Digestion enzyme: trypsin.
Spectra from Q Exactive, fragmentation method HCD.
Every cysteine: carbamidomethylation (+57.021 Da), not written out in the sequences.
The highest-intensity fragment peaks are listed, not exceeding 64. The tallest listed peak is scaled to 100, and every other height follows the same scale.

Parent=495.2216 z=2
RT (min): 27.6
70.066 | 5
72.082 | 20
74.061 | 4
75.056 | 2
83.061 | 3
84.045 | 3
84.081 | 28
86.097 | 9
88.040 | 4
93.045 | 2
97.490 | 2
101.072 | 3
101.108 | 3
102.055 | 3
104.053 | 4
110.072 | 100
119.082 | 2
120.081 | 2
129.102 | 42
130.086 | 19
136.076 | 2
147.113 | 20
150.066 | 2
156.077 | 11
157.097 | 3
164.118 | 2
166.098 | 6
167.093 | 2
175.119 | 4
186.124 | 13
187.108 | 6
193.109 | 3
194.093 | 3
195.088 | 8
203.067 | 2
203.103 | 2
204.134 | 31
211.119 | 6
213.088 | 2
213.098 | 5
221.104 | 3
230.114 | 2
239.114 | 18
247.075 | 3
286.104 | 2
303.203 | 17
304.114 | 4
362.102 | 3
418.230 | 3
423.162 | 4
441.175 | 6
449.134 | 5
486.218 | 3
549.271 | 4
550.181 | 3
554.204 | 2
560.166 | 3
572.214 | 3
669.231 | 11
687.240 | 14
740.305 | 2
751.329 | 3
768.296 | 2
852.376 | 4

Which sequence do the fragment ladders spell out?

The precursor appears at m/z 495.2216 with charge 2+; its neutral mass is 988.429 Da.

y series read C-terminus first; origin at water plus a proton (19.018):
y1 147.113: +128.095 = K
y2 204.134: +57.021 = G
y3 303.203: +99.069 = V
y4 418.230: +115.027 = D
y5 549.271: +131.041 = M
y7 751.329: +202.058 = a gap that fits A + M, or D + S (order open)
y8 852.376: +101.047 = T
How far from the last y ion to MH+? 137.06 = H

The b ions, taken from the N-terminus, build up from a proton (1.007):
b2 239.114: +238.107 = a gap that fits H + T (order open)
b4 441.175: +202.061 = a gap that fits A + M, or D + S (order open)
b5 572.214: +131.039 = M
b6 687.240: +115.026 = D
Remainder from the last b ion to MH+ minus water: 284.19 = a gap that fits K + R (order open)

The steps fix HT(202.061 Da)MDVGK, where a mass stands for residues that they leave open.

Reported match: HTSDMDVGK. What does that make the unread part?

202.061 = SD (calculated 202.059)
The peptide's calculated mass is 988.428 Da.

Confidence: 99%
Ion assignments:
imm V	72.082
imm T	74.061
imm K-NH3	84.081
imm D	88.040
imm K	101.108
imm M	104.053
imm H	110.072
y1-H2O	129.102
y1-NH3	130.086
y1	147.113
VG internal	157.097
y2-H2O	186.124
y2-NH3	187.108
SD internal	203.067
y2	204.134
a2	211.119
b2-H2O	221.104
b2	239.114
DM internal	247.075
TSD-H2O internal	286.104
y3	303.203
TSD internal	304.114
DMD internal	362.102
y4	418.230
b4-H2O	423.162
b4	441.175
SDMD internal	449.134
p-H2O 2+	486.218
y5	549.271
b5-H2O	554.204
b5	572.214
b6-H2O	669.231
b6	687.240
y7	751.329
b7-H2O	768.296
y8	852.376